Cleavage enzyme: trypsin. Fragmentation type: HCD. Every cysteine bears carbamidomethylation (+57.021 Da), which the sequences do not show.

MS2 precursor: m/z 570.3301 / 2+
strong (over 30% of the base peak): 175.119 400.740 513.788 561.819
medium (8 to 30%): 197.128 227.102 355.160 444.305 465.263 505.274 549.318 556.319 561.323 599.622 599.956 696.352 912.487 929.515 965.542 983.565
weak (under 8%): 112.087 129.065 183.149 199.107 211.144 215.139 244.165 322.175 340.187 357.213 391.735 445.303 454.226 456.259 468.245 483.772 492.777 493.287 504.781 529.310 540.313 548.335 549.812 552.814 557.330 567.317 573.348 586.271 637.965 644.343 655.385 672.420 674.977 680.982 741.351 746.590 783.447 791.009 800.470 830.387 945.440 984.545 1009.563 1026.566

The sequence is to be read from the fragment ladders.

Precursor (2+) at m/z 570.3301: neutral mass 1138.646 Da.

With water plus a proton (19.018) as the starting point, the y ladder from the C-terminus reads:
y1 175.119: +156.101 = R
y3 444.305: +269.186 = maybe L/I + R; order not shown
y4 573.348: +129.043 = E
y5 672.420: +99.072 = V
y6 800.470: +128.050 = Q
y7 929.515: +129.045 = E
y8 1026.566: +97.051 = P
Going from the last y ion to the whole peptide (MH+): 113.09 = L/I

The b series is read from the N-terminus and starts from a proton (1.007):
b2 211.144: +210.137 = maybe L/I + P; order not shown
b3 340.187: +129.043 = E
b4 468.245: +128.058 = Q
b5 567.317: +99.072 = V
b6 696.352: +129.035 = E
b8 965.542: +269.190 = maybe L/I + R; order not shown
Delta (MH+ - H2O - last b): 156.10 = R

So far the sequence reads LPEQVE[269.190]R, with masses in place of the unread parts. L = Leu or Ile.

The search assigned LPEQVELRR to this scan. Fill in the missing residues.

LR weighs 269.185, for the gap of 269.190.
The peptide's calculated mass is 1138.646 Da.

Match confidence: 99%
Fragment annotation: {"175.119": "y1", "444.305": "y3", "573.348": "y4", "672.420": "y5", "800.470": "y6", "400.740": "y6++", "929.515": "y7", "465.263": "y7++", "1026.566": "y8", "513.788": "y8++", "211.144": "b2", "340.187": "b3", "468.245": "b4", "567.317": "b5", "696.352": "b6", "965.542": "b8", "556.319": "y4-NH3", "655.385": "y5-NH3", "783.447": "y6-NH3", "391.735": "y6-H2O++", "912.487": "y7-NH3", "456.259": "y7-H2O++", "504.781": "y8-H2O++", "505.274": "y8-NH3++", "322.175": "b3-H2O", "183.149": "a2", "561.323": "p-H2O++", "561.819": "p-NH3++", "199.107": "int PE-CO", "227.102": "int PE", "355.160": "int PEQ", "112.087": "immonium R-NH3"}